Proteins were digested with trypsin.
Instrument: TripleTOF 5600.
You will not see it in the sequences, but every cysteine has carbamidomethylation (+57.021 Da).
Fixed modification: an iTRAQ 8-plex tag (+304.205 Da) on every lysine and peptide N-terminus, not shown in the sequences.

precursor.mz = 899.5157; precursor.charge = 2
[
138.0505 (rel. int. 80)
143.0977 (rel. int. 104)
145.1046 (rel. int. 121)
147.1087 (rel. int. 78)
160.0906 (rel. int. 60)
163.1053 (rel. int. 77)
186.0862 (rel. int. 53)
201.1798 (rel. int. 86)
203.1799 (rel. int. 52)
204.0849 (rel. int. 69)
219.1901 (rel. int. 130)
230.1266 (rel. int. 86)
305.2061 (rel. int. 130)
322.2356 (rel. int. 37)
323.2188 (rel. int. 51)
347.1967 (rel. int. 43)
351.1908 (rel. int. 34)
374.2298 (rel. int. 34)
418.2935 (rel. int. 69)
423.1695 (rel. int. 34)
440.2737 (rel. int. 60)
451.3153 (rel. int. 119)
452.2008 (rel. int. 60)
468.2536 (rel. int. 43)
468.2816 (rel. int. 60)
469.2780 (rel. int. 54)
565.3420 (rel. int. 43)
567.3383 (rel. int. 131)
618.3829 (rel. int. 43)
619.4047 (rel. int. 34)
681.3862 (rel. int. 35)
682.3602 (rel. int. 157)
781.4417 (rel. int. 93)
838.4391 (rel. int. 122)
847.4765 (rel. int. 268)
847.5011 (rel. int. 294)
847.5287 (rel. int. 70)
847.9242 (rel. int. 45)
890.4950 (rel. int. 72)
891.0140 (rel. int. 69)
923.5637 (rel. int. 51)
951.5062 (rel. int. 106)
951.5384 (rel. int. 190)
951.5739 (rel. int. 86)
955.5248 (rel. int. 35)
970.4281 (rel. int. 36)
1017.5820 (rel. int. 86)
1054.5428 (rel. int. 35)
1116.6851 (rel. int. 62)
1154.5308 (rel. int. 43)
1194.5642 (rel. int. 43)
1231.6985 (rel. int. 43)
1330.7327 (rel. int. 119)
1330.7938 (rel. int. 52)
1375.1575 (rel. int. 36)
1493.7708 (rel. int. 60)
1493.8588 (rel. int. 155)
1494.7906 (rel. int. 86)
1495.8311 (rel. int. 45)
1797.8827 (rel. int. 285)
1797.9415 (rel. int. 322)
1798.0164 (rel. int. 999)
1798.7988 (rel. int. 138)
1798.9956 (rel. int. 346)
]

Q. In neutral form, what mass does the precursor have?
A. That works out to 1797.017 Da: (m/z − 1.00728) × 2.

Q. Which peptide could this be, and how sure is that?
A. YVDVGIPANNK (confident, 99%)

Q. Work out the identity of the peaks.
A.
- a1, 440.2737
- y1, 451.3153
- b1, 468.2816
- b2, 567.3383
- b3, 682.3602
- b4, 781.4417
- y5, 847.5011
- p-NH3^2+, 891.0140
- b6, 951.5384
- y7, 1017.5820
- y8, 1116.6851
- y9, 1231.6985

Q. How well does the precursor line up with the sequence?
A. The calculated value is m/z 899.5196, and the resulting error is -4.3 ppm.

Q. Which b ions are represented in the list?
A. b1, b2, b3, b4 and b6.